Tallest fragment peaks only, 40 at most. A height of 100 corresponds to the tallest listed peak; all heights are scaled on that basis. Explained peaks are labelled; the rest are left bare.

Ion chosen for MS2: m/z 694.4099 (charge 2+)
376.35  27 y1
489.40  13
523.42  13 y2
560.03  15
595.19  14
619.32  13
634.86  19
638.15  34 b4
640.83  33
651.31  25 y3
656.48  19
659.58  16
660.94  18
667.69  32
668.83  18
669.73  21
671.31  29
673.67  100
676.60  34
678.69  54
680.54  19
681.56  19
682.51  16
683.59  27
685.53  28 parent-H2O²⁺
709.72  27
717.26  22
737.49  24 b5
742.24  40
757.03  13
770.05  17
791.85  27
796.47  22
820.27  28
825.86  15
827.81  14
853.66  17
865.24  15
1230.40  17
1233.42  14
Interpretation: (tmt)-GFGFVQFK(tmt)
Confidence in the match: high
Chemical formula: C63[13C]8H104N12[15N]2O14 | Calculated monoisotopic mass: 1386.8066 Da | Share of listed intensity explained: 16% | From protein: RNA-binding protein 28 (RBM28, Q9NW13) | Position in protein: 155-162 | Species: Homo sapiens | Residues the ladder does not order: G1-F4

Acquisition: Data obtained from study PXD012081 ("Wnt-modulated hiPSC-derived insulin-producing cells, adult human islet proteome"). The sample was sourced from Homo sapiens. Sample conditions: run type: fraction series; material: hiPSC-derived pancreatic endocrine cells and adult pancreatic islets (mixed in TMT pool); extract: basic pH reversed-phase peptide fraction. Enzyme used for proteolysis: trypsin. Instrument: Orbitrap Fusion; fragmentation: CID. Fragments were measured at unit resolution, so match them within 0.5 m/z.